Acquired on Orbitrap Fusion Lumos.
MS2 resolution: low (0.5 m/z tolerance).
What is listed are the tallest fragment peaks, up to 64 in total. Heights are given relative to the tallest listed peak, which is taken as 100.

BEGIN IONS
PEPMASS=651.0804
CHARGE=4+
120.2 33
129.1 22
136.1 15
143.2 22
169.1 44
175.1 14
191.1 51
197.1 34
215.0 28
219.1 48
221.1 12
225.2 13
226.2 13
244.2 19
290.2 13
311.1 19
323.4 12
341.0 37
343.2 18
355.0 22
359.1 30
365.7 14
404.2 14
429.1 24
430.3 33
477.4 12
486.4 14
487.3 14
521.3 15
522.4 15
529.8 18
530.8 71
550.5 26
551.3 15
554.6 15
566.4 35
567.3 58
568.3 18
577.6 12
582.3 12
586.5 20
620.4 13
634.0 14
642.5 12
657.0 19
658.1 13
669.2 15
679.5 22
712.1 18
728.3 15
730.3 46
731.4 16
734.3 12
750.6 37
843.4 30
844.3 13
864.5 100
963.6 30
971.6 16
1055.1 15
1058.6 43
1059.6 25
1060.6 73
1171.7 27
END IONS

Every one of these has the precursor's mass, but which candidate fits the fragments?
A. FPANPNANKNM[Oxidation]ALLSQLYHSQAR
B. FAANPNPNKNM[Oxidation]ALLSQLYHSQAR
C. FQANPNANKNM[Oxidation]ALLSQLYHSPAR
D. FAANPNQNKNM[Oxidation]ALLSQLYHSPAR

The answer is FAANPNQNKNM[Oxidation]ALLSQLYHSPAR, option D. Matching b and y ions: 6 for A, 8 for B, 19 for C and 22 for D.

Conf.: confident, 99%
Explained peaks: 120.2 -> imm(F), 136.1 -> imm(Y), 175.1 -> y1, 191.1 -> a2, 219.1 -> b2, 290.2 -> b3, 343.2 -> y3, 365.7 -> y6 2+, 404.2 -> b4, 429.1 -> y11 3+ or b8 2+, 430.3 -> y4, 486.4 -> y8 2+, 529.8 -> y9 2+, 550.5 -> b10 2+, 567.3 -> y5, 568.3 -> y5 isotope, 586.5 -> y10 2+, 634.0 -> y11-H2O 2+, 730.3 -> y6, 731.4 -> y6 isotope, 843.4 -> y7, 844.3 -> y7 isotope, 971.6 -> y8, 1058.6 -> y9, 1059.6 -> y9 isotope, 1171.7 -> y10